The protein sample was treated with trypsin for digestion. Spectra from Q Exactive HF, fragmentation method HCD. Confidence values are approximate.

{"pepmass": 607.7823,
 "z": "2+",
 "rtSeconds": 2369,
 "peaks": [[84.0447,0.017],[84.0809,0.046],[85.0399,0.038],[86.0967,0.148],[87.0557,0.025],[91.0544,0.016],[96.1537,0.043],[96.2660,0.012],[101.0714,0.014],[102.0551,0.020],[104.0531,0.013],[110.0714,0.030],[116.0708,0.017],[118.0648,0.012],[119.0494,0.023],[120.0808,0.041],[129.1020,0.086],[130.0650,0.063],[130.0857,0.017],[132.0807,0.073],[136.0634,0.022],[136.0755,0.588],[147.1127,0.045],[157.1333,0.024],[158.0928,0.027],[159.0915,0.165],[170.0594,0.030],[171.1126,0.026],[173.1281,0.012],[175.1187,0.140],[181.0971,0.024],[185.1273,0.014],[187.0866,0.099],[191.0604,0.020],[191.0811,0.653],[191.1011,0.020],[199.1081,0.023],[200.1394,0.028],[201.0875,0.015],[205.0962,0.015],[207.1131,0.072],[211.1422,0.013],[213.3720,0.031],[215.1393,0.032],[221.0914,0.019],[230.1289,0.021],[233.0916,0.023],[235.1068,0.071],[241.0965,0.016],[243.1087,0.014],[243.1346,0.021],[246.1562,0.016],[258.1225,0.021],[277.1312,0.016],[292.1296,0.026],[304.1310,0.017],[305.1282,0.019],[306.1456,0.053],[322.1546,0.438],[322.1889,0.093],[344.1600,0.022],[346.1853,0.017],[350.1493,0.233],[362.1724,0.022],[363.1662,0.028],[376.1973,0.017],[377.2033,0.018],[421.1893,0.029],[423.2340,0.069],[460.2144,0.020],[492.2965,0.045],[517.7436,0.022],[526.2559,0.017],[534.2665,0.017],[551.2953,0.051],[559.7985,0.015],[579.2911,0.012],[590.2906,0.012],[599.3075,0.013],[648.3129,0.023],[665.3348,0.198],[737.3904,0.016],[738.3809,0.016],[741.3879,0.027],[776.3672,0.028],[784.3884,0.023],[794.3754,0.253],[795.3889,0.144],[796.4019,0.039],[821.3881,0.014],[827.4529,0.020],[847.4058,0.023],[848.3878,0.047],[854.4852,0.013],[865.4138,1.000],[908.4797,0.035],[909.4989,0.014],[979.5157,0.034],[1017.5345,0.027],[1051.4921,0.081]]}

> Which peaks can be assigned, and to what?
175.1187 -> y(1), 322.1889 -> y(2), 423.2340 -> y(3), 551.2953 -> y(4), 665.3348 -> y(5), 794.3754 -> y(6), 865.4138 -> y(7), 1051.4921 -> y(8), 526.2559 -> y(8)++, 350.1493 -> b(2), 421.1893 -> b(3), 158.0928 -> y(1)-NH3, 534.2665 -> y(4)-NH3, 648.3129 -> y(5)-NH3, 776.3672 -> y(6)-H2O, 847.4058 -> y(7)-H2O, 848.3878 -> y(7)-NH3, 322.1546 -> a(2), 201.0875 -> internal AE, 230.1289 -> internal WA-CO, 243.1087 -> internal NQ, 258.1225 -> internal WA, 84.0447 -> immonium E-H2O, 87.0557 -> immonium N, 101.0714 -> immonium Q, 102.0551 -> immonium E, 120.0808 -> immonium F, 136.0755 -> immonium Y, 159.0915 -> immonium W

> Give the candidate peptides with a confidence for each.
1) YWAENQTFR [99%]

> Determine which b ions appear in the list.
b2 and b3.

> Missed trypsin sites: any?
Zero.